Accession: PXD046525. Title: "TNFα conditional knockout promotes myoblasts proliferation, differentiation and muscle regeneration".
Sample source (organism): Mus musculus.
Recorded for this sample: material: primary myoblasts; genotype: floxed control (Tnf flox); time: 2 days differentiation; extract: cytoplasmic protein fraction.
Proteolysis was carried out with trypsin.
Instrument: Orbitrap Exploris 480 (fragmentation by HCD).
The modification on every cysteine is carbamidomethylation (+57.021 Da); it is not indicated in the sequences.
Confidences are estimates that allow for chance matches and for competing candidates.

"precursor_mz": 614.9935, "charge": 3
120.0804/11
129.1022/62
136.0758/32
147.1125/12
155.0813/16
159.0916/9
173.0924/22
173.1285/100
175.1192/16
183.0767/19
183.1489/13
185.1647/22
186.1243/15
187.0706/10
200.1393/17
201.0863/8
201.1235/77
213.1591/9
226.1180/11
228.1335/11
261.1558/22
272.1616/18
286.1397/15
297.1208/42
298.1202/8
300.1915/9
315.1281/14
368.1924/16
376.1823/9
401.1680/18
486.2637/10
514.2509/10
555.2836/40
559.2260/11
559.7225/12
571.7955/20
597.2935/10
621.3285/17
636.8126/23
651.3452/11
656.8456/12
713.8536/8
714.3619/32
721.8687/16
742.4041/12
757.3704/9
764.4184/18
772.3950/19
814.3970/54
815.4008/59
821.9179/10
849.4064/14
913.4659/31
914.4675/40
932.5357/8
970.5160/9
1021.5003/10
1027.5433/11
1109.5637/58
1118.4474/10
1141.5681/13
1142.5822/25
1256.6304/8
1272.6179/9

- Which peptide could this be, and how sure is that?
  1) SIVTGLYPESHGIIDNK, 0.99

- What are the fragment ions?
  [(173.1285, "a2"), (201.1235, "b2"), (129.1022, "y1-H2O"), (1109.5637, "y10"), (555.2836, "y10++"), (136.0758, "imm(Y)"), (636.8126, "y11++"), (261.1558, "y2"), (772.3950, "y14++"), (272.1616, "int(TGL)"), (721.8687, "y13++"), (147.1125, "y1"), (821.9179, "y15++"), (1272.6179, "y11"), (300.1915, "b3"), (376.1823, "y3")]

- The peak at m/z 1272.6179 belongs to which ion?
  Ion: y11. m/z: 1272.6179. Corresponds to the last 11 residues (YPESHGIIDNK), charge 1+.

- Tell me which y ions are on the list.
  y1, y2, y3, y10, y11, y13, y14 and y15.